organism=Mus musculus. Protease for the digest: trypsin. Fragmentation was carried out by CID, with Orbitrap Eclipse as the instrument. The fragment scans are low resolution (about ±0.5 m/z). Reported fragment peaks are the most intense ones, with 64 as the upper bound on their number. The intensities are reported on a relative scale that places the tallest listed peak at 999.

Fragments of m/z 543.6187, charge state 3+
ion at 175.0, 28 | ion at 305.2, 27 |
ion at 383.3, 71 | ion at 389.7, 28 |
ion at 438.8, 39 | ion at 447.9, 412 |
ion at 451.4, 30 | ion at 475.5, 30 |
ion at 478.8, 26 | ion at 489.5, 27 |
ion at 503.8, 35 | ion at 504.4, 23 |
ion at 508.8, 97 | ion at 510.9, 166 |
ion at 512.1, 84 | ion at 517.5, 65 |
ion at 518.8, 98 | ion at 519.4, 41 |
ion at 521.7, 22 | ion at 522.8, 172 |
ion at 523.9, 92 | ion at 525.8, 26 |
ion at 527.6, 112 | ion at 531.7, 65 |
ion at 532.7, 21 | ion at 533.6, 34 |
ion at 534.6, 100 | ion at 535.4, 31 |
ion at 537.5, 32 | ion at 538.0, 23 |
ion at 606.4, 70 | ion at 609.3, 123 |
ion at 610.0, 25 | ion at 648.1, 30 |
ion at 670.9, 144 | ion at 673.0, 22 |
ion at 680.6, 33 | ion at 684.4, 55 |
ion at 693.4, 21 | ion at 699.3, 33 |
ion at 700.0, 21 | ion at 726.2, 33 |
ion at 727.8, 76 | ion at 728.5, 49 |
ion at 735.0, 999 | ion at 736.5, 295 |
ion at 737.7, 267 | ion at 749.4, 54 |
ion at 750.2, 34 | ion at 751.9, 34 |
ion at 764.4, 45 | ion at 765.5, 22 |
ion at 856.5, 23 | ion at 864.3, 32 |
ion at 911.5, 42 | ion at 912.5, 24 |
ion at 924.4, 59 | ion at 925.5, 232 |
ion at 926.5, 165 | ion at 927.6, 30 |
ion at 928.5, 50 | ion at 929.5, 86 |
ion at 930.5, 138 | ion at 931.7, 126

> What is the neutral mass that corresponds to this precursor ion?
By the relation M = (m/z − 1.00728) × 3, M is 1627.834 Da.

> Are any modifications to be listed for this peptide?
Yes, it has a TMTpro tag on the N-terminus.

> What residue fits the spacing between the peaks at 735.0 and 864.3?
The match is glutamate (E): gap 129.3, residue mass 129.0.

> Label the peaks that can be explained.
305.2 y5^2+ | 383.3 y6^2+ | 447.9 y7^2+ | 510.9 b6^2+ | 609.3 y5 | 684.4 b9^2+ | 727.8 b10^2+ | 735.0 b4 | 864.3 b5

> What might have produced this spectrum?
(tmtpro)-LGMEERPYSSR [99%]

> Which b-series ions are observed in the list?
b4, b5, b6, b9 and b10.